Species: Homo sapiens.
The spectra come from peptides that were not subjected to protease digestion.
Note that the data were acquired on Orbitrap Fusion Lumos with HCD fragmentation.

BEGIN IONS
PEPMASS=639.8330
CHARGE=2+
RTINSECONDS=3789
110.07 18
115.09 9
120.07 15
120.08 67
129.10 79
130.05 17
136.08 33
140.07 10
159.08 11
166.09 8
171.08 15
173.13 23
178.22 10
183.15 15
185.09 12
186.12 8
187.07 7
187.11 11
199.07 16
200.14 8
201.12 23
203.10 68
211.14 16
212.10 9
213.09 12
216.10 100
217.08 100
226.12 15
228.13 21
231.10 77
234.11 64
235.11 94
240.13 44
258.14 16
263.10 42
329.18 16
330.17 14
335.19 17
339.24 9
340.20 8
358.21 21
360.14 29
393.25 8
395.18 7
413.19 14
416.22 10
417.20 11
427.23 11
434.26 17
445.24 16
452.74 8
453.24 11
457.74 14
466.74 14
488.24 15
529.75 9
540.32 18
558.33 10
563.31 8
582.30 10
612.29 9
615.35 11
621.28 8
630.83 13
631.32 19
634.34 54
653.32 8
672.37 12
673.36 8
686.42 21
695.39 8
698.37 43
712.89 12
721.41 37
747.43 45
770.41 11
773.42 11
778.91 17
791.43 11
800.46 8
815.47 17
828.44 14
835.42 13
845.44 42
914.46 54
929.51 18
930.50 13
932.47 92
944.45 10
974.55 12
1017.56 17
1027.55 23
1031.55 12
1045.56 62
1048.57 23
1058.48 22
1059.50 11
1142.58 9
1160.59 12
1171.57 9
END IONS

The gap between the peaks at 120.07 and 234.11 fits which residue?
The difference is 114.04, which corresponds to asparagine (N), residue mass 114.04.

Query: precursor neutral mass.
From (m/z − 1.00728) × 2 we get 1277.651 Da.

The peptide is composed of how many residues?
11 amino acid residues.

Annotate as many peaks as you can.
120.07 = y1 | 234.11 = y2 | 791.43 = y7 | 1048.57 = y9 | 231.10 = b2 | 360.14 = b3 | 488.24 = b4 | 698.37 = b6 | 845.44 = b7 | 932.47 = b8 | 466.74 = b8^2 | 1045.56 = b9 | 216.10 = y2-H2O | 217.08 = y2-NH3 | 329.18 = y3-H2O | 330.17 = y3-NH3 | 416.22 = y4-H2O | 417.20 = y4-NH3 | 773.42 = y7-H2O | 1031.55 = y9-NH3 | 1160.59 = y10-NH3 | 213.09 = b2-H2O | 914.46 = b8-H2O | 457.74 = b8-H2O^2 | 1027.55 = b9-H2O | 1142.58 = b10-NH3 | 203.10 = a2 | 1017.56 = a9 | 630.83 = precursor-H2O^2 | 631.32 = precursor-NH3^2 | 173.13 = int(SL-CO) | 183.15 = int(PI-CO) | 200.14 = int(LN-CO) | 201.12 = int(SL) | 211.14 = int(PI) | 228.13 = int(LN) | 235.11 = int(FS) | 240.13 = int(EK-H2O) | 258.14 = int(EK) | 339.24 = int(KPI) | 358.21 = int(PIF) | 445.24 = int(PIFS) | 558.33 = int(PIFSL) | 672.37 = int(PIFSLN) | 120.08 = imm(F)

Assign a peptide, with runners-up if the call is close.
* TEEKPIFSLNT (99%)

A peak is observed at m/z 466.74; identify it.
The m/z 466.74 peak is b8^2, meaning the first 8 residues (TEEKPIFS), charge 2+.

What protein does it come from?
ATP synthase F(1) complex subunit gamma, mitochondrial (ATP5F1C, P36542), residues 198 to 208.

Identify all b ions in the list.
b2, b3, b4, b6, b7, b8 and b9.